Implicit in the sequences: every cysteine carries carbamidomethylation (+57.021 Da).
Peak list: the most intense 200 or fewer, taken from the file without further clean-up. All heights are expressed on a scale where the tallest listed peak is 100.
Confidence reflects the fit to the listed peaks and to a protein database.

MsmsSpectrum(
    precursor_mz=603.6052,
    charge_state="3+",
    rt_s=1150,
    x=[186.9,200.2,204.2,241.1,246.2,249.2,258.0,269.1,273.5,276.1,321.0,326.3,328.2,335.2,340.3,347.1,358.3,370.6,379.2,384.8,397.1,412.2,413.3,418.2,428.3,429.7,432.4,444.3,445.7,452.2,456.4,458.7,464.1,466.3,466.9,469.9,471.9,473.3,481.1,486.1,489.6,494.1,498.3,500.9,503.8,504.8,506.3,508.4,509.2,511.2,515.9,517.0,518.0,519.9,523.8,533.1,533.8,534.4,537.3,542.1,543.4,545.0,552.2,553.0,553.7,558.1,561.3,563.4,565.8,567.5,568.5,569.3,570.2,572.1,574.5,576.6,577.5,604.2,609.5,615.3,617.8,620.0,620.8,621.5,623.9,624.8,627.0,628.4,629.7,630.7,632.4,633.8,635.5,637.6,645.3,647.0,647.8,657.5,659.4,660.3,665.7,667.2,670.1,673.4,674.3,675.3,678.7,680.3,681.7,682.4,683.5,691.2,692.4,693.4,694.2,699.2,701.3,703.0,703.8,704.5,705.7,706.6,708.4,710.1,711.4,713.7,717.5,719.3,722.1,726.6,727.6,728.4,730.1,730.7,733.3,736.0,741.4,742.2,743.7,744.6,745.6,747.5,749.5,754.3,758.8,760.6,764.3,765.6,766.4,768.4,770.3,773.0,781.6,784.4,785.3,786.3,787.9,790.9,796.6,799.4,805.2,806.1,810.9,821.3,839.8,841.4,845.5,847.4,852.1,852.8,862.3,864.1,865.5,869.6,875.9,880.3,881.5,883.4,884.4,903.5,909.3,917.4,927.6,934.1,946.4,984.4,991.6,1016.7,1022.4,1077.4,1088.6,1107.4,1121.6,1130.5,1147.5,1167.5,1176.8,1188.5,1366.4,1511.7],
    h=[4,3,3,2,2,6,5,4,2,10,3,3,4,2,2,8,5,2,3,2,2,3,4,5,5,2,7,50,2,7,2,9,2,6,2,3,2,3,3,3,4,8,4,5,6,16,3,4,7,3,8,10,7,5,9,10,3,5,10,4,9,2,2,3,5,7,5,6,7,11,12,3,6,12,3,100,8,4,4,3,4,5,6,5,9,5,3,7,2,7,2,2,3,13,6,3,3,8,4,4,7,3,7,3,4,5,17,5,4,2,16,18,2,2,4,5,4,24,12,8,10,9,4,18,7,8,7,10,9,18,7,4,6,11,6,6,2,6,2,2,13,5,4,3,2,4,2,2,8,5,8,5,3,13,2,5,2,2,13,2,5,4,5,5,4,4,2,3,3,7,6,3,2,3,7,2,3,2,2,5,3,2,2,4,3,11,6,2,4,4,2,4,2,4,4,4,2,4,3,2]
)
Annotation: y4 = 444.3, y14^2 = 691.2, y15^2 = 726.6, b15^2 = 683.5, b9 = 745.6, b10-H2O = 784.4, y10^2 = 533.1, y5 = 543.4, y10-H2O^2 = 523.8, y3 = 347.1, b4 = 358.3, b12 = 946.4, y2 = 246.2, y11 = 1121.6, b10-H2O+i = 785.3
Peptide matches:
#1 ANTAAGTTGGGSCCVPTAR - almost certain, 99%
Modifications: only the fixed ones
Elemental formula: C69H117N25O28S2
Backbone bonds with an ion: 9 of 18
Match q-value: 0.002
Protein's organism: Homo sapiens
Measured neutral mass: 1807.794 Da
Order not shown by the fragments: A1-A4, G6-T8, G10-S12, A18-R19

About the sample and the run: The sample comes from Homo sapiens. The digestion used trypsin. Recorded with CID fragmentation (instrument: LTQ Orbitrap Elite). The fragment scans are low resolution (about ±0.5 m/z).